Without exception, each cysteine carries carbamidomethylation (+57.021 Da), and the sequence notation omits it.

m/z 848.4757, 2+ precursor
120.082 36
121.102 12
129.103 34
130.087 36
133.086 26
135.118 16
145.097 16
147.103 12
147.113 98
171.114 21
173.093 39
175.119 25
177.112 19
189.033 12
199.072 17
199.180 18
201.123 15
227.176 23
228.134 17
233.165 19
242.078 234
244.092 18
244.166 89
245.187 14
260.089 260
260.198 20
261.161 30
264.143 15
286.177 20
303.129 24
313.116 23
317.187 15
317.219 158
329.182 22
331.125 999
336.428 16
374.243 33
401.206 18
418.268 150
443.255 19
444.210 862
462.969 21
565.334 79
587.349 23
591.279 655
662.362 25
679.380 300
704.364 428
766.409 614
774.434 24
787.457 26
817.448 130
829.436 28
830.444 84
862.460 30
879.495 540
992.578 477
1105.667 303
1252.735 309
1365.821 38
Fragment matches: y1 +K at 147.113, y2 +L at 260.198, y3 +G at 317.219, y4 +T at 418.268, y5 +F at 565.334, y6 +N at 679.380, y7 +S at 766.409, y8 +L at 879.495, y9 +L at 992.578, y10 +L at 1105.667, y11 +F at 1252.735, y12 +L at 1365.821, b2 +[Carbamyl]-SE at 260.089, b3 +A at 331.125, b4 +L at 444.210, b5 +F at 591.279, b6 +L at 704.364, b7 +L at 817.448, y1-H2O at 129.103, y1-NH3 at 130.087, b2-H2O at 242.078, b3-H2O at 313.116, a3 at 303.129, int. GL at 171.114, int. LL-CO at 199.180, int. LS at 201.123, int. LL at 227.176, int. LF-CO at 233.165, int. LF at 261.161, int. LFL at 374.243, immonium F at 120.082
Possible peptides:
* [Carbamyl]-SEALFLLLSNFTGLK (confidence 99%)
Molecular formula: C79H126N18O23
Monoisotopic mass: 1694.9243 Da
Precursor error: +7.4 ppm
Precursor neutral mass: 1694.937 Da
Order taken from the database: S1-E2

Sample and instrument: The biological material was derived from Homo sapiens. Recorded for this sample: run type: fraction series; strain: HEK293; material: cells; dose: 250 µg peptide; fraction: 01. Peptides were generated by digestion with trypsin. The fragmentation method was HCD.